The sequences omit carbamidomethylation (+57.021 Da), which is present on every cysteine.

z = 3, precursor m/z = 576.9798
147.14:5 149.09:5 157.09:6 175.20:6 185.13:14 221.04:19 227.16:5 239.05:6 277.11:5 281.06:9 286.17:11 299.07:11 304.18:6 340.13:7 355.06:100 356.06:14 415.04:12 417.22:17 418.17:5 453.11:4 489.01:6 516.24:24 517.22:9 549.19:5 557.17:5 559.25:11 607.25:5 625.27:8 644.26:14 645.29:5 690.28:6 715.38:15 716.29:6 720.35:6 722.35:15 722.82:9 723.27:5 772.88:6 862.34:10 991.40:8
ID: LATPELLEM[Oxidation]AQVLER 0.99
Calculated mass: 1727.9128 Da
Precursor error: +2.8 ppm
Backbone bonds with an ion: 11 of 14
Protein: eEF1A lysine and N-terminal methyltransferase (Mettl13, Q91YR5)
Species: Mus musculus
Neutral mass: 1727.918 Da
Annotation: 355.06 -> a4, 516.24 -> y4, 417.22 -> y3, 722.35 -> y12++, 715.38 -> y6, 644.26 -> y5, 185.13 -> b2, 286.17 -> b3, 862.34 -> y7, 517.22 -> y4 13C, 991.40 -> y8, 625.27 -> b6, 304.18 -> y2, 716.29 -> y6 13C, 175.20 -> y1, 772.88 -> y13++, 720.35 -> b7-H2O, 645.29 -> y5 13C, 418.17 -> y3 13C

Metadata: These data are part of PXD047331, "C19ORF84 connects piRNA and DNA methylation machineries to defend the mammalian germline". Species: Mus musculus. The digestion used trypsin. Run on Orbitrap Fusion Lumos, fragmented with HCD. Fragments were measured at unit resolution, so match them within 0.5 m/z.